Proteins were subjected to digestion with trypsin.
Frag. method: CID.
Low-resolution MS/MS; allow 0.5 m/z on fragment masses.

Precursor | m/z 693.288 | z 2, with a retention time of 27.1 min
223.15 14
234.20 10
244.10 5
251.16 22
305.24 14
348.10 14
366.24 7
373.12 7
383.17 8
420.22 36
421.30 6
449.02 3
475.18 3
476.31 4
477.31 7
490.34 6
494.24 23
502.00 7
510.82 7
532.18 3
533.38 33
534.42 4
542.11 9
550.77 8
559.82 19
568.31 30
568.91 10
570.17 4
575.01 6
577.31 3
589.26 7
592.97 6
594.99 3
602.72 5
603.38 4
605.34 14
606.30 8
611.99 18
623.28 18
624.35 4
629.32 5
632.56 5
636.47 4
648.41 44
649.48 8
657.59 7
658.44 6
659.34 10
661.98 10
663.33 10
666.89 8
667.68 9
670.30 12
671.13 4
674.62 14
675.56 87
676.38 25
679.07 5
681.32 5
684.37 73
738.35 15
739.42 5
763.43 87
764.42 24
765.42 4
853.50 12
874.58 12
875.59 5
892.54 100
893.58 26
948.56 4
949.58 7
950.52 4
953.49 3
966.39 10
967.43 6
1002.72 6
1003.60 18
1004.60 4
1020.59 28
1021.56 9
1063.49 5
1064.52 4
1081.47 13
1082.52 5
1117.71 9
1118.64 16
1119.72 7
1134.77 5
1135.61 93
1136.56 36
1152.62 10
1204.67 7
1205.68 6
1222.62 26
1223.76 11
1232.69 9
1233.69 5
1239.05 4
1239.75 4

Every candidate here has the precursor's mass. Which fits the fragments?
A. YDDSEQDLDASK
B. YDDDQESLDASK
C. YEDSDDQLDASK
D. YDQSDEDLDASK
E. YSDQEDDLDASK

E - YSDQEDDLDASK. b and y ions with a match: 13 for A, 11 for B, 11 for C, 16 for D and 23 for E.

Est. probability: 99%
Fragment assignments: a2 = 223.15, y2 = 234.20, b2 = 251.16, y3 = 305.24, b3-H2O = 348.10, b3 = 366.24, y4 = 420.22, y4 13C = 421.30, b4-H2O = 476.31, b4-NH3 = 477.31, b4 = 494.24, y9++ = 510.82, y5 = 533.38, y5 13C = 534.42, y10++ = 568.31, b5-H2O = 605.34, y11++ = 611.99, b5 = 623.28, b5 13C = 624.35, y6 = 648.41, y6 13C = 649.48, precursor-H2O++ = 684.37, b6 = 738.35, b6 13C = 739.42, y7 = 763.43, y7 13C = 764.42, b7 = 853.50, y8 = 892.54, y8 13C = 893.58, b8 = 966.39, b8 13C = 967.43, y9 = 1020.59, y9 13C = 1021.56, b9-H2O = 1063.49, b9 = 1081.47, b9 13C = 1082.52, y10 = 1135.61, y10 13C = 1136.56, b10 = 1152.62, y11-H2O = 1204.67, y11-H2O 13C = 1205.68, y11 = 1222.62, y11 13C = 1223.76